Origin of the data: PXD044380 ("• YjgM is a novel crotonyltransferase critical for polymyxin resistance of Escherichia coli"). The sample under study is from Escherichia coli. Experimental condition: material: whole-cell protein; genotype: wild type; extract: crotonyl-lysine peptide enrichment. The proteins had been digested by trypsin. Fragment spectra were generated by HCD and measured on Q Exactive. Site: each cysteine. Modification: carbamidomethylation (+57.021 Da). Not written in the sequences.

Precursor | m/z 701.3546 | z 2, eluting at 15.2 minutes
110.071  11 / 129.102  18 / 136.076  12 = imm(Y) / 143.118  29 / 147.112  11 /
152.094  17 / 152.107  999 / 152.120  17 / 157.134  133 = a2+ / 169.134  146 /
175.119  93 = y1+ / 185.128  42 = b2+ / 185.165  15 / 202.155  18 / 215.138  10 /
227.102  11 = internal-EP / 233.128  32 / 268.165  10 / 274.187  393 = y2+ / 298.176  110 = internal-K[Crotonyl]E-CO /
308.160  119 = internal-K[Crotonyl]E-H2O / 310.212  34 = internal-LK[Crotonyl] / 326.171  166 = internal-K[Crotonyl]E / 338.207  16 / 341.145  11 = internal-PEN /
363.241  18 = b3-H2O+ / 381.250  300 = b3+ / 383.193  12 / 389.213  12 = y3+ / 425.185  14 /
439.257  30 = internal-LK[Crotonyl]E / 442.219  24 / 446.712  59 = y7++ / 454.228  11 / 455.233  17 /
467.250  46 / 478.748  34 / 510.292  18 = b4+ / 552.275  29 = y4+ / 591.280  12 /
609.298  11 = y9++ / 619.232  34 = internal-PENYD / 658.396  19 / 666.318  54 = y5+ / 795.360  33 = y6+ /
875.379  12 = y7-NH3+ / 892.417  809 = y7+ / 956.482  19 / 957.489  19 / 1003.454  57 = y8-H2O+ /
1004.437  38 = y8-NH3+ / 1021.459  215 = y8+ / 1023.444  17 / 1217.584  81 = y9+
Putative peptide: ALK[Crotonyl]EPENYDVR - 0.99
Chemical formula: C62H96N16O21; Calculated mass: 1400.6936 Da; Error: +0.8 ppm; Matched intensity: 65%; Source protein: NADPH-dependent aldehyde reductase YqhD (yqhD, Q46856); Position in protein: 231-241; Neutral mass: 1400.695 Da; Residues whose order the peaks leave open: A1-L2